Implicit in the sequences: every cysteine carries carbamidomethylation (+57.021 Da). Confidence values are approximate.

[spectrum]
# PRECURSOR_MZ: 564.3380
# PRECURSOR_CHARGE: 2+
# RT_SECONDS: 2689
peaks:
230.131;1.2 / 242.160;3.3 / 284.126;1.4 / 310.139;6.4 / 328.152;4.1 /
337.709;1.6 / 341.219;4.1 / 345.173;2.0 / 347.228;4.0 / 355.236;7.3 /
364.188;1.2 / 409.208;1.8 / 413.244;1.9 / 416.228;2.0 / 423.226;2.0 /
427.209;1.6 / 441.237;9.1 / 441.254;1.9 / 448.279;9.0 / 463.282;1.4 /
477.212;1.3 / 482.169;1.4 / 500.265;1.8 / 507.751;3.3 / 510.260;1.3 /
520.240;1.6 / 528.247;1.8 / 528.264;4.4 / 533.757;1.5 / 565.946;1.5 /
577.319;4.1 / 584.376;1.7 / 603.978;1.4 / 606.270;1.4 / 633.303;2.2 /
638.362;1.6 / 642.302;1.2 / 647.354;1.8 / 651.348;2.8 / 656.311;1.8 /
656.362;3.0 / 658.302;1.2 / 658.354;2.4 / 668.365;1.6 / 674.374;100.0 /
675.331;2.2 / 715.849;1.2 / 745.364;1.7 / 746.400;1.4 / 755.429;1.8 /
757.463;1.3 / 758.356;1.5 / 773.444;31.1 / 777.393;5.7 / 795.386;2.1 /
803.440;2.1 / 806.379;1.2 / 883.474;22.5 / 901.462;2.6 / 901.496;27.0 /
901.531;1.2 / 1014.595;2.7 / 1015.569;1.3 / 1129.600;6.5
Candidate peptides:
- LIQVPETLSK	near certain, 99%
Formula: C51H90N12O16
Theoretical neutral mass: 1126.6598 Da
Mass error: +1.5 ppm
Share of listed intensity explained: 71%
Backbone bonds with an ion: 7 of 9
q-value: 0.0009
Order taken from the database: L8-K10
Identified fragments:
310.14	PET-H2O internal
328.15	PET internal
341.22	IQV internal
347.23	y3
355.24	b3
441.24	PETL internal
448.28	y4
577.32	y5
656.36	y6-H2O
674.37	y6
755.43	y7-H2O
773.44	y7
883.47	y8-H2O
901.50	y8
1014.60	y9

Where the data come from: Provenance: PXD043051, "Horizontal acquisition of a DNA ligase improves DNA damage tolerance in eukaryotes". Sampled organism(s): Adineta vaga. The sample: material: whole animal soluble protein extract. Proteolysis was carried out with trypsin. Acquisition was done on timsTOF Pro.